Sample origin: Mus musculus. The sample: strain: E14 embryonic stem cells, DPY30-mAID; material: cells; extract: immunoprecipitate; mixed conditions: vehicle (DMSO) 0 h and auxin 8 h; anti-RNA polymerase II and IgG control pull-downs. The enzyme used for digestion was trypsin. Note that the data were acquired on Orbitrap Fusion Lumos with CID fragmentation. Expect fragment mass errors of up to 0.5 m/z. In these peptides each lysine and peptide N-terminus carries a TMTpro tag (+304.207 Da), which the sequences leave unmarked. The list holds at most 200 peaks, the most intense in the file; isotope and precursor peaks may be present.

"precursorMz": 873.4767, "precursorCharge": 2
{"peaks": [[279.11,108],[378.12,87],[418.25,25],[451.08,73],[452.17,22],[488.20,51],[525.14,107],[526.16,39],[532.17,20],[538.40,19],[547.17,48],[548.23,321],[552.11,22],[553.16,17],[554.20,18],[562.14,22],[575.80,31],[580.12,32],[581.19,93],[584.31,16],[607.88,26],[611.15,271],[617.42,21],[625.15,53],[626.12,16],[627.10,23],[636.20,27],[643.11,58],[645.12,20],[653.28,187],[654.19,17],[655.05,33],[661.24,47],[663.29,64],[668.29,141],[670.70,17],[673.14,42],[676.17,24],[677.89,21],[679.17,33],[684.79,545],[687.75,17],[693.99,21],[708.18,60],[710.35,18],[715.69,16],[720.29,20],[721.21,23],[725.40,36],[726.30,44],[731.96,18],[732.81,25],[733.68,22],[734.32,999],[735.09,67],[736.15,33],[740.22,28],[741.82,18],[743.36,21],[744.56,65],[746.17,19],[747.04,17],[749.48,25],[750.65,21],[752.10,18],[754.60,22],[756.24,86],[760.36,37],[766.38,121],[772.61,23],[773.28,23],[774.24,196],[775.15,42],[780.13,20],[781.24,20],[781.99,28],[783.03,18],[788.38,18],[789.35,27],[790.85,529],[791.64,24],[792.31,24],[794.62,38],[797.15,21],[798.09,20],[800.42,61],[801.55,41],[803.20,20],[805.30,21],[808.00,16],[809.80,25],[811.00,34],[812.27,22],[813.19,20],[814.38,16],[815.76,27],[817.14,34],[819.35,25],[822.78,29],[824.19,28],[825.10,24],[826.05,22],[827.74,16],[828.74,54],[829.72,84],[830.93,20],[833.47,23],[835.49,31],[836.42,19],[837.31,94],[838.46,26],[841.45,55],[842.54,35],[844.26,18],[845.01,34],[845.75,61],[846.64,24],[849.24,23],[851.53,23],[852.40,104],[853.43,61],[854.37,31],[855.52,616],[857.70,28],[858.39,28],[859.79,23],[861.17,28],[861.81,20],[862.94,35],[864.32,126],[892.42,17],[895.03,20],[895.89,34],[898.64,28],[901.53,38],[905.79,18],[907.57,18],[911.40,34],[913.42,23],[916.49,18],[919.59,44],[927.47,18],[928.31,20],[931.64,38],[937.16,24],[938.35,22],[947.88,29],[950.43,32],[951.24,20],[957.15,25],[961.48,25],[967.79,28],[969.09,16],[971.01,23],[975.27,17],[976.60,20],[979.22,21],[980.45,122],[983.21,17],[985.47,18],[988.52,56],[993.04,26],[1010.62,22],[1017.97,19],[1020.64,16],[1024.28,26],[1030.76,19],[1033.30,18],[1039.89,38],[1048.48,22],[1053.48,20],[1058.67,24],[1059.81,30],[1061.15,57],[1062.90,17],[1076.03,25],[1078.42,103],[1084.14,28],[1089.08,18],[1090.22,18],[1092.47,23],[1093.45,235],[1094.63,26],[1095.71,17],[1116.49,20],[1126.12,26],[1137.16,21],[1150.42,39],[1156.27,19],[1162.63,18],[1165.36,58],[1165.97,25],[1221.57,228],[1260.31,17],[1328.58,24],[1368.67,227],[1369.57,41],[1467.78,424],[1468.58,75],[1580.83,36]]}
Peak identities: 279.11 y2 +LM(+15.99), 378.12 y3 +V, 525.14 y4 +F, 653.28 y6 +GA, 766.38 y7 +I, 1078.42 y10 +PSQ, 1328.58 y12 +YS, 418.25 b1 +L, 581.19 b2 +Y, 668.29 b3 +S, 852.40 b5 +PS, 980.45 b6 +Q, 1093.45 b7 +I, 1221.57 b9 +GA, 1368.67 b10 +F, 1467.78 b11 +V, 1580.83 b12 +L, 864.32 parent-H2O^2, 526.16 y4 isotope, 654.19 y6 isotope, 853.43 b5 isotope, 1094.63 b7 isotope, 1369.57 b10 isotope, 1468.58 b11 isotope
Peptide matches:
1. LYSPSQIGAFVLM(+15.99), 99%
Formula: C75[13C]7H129N15[15N]2O22S; Bonds covered: 10 of 12; Protein: Stress-70 protein, mitochondrial (Hspa9, P38647); Location: 160-172; Organism: Mus musculus; Neutral mass: 1744.939 Da; Residues whose order the peaks leave open: P4-S5, G8-A9